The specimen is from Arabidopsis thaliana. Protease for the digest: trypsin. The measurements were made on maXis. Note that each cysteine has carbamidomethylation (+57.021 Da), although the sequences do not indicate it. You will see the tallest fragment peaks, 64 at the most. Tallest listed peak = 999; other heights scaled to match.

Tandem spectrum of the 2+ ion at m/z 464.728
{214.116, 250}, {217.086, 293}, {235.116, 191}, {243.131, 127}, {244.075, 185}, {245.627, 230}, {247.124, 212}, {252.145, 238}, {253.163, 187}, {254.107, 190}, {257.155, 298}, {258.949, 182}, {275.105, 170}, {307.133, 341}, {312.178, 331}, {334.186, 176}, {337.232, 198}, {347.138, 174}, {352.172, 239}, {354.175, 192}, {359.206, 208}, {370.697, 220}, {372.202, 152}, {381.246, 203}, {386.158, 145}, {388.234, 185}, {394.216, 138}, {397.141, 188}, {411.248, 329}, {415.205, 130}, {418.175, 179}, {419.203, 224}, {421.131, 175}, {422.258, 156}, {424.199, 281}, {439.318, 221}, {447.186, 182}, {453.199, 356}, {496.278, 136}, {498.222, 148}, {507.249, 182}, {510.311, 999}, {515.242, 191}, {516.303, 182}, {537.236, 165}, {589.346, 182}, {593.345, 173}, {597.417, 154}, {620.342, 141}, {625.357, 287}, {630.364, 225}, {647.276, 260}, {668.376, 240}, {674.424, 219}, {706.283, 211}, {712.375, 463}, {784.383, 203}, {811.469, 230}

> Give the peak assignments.
312.178 = y2 | 411.248 = y3 | 510.311 = y4 | 712.375 = y6 | 394.216 = y3-NH3

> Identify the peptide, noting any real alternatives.
TDSDVVHR
Confidence: 0.98
Other contenders: nothing close

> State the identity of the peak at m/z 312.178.
That peak, m/z 312.178, is y2: the last 2 residues (HR), charge 1+.

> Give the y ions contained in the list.
y2, y3, y4 and y6.

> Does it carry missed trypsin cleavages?
None.

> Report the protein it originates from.
Endoplasmin homolog (HSP90-7, Q9STX5), residues 55 to 62 (other genes whose proteins hold it: 3).